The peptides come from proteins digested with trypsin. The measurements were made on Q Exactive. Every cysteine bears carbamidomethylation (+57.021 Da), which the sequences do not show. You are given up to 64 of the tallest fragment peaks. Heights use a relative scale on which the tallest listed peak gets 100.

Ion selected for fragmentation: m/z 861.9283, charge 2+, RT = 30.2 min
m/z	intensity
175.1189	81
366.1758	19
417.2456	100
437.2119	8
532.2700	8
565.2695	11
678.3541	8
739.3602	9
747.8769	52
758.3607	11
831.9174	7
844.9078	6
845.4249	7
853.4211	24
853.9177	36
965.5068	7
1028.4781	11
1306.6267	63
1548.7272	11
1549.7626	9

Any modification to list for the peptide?
None.

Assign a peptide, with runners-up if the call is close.
1. VEHAQIMRPEDIER - 90%

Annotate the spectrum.
417.25: y(3) | 175.12: y(1) | 1306.63: b(11) | 747.88: y(12)^2+ | 853.92: p-NH3^2+ M+1 | 853.42: p-NH3^2+ | 366.18: b(3) | 1548.73: b(13) | 1028.48: y(8)-NH3 | 565.27: b(5) | 758.36: y(6) | 739.36: y(12)-NH3^2+ | 678.35: b(6) | 532.27: y(4) | 437.21: b(4) | 965.51: b(8)

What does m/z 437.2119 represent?
The peak at m/z 437.2119 is b(4): the first 4 residues (VEHA), charge 1+.